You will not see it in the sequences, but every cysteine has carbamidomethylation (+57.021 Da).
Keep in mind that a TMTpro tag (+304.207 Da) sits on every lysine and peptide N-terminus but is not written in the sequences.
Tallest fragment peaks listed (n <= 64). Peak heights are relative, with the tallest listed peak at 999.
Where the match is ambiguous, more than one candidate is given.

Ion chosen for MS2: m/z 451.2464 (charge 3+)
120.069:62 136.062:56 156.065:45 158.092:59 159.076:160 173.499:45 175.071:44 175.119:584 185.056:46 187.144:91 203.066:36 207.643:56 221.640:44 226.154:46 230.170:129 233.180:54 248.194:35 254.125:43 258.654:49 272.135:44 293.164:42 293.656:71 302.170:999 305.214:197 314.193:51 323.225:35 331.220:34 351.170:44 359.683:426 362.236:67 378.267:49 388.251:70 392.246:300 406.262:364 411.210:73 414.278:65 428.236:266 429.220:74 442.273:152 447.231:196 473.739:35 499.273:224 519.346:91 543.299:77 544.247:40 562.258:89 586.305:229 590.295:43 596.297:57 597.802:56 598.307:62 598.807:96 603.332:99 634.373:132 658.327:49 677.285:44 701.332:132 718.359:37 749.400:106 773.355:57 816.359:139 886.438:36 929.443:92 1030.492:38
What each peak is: y1-NH3 158.092; int(SA) 159.076; int(DS-CO) 175.071; y1 175.119; int(DS-H2O) 185.056; int(DS) 203.066; y4++ 258.654; y5-H2O++ 293.164; y5-NH3++ 293.656; y5++ 302.170; intact tag 305.214; y2-NH3 314.193; y2 331.220; y6-NH3++ 351.170; y6++ 359.683; a1 378.267; b1 406.262; y3-NH3 428.236; int(SANR) 429.220; y8++ 473.739; y4-NH3 499.273; b2 519.346; y5-NH3 586.305; y5 603.332; b3 634.373; y6-NH3 701.332; y6 718.359; b4 749.400; y7-NH3 816.359; y8-NH3 929.443
Shortlist:
- TLDDSANRR (0.99)
PTMs: only the fixed ones
Calculated monoisotopic mass: 1350.7176 Da
Precursor mass error: -0.2 ppm
Bond coverage: 7 of 8
Observed mass: 1350.717 Da

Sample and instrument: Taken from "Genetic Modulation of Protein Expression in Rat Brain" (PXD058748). The biological material was derived from Rattus norvegicus. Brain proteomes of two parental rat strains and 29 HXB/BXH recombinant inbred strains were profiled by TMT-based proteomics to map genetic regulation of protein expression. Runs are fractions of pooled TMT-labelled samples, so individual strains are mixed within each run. Experimental condition: material: whole brain. Cleaved with trypsin. Spectra from Orbitrap Fusion, fragmentation method HCD.